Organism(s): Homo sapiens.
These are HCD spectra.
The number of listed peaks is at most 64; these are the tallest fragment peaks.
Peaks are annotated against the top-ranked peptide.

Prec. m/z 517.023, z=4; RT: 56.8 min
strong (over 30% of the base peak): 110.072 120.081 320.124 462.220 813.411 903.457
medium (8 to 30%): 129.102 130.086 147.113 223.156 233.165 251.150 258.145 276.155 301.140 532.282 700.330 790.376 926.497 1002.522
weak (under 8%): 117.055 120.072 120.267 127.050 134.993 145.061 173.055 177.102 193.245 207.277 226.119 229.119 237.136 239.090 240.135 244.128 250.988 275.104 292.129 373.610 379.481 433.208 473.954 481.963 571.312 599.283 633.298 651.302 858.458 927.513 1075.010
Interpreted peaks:
147.113 y1
276.155 y2
462.220 y4
599.283 y5
700.330 y6
813.411 y7
926.497 y8
532.282 y9++
790.376 b6
903.457 b7
1002.522 b8
129.102 y1-H2O
130.086 y1-NH3
258.145 y2-H2O
223.156 HI-CO internal
229.119 LD internal
237.136 VH internal
251.150 HI internal
110.072 imm H
Best hit: [Acetyl]-NLDYKNLVHIITHGEEK
How sure: firm, 99%
Mods: acetylation on the N-terminus
Molecular formula: C92H145N25O29
Calculated mass: 2064.0640 Da
Bonds covered: 10 of 16
Observed mass: 2064.063 Da
Residues the ladder does not order: N1-N6, G14-E15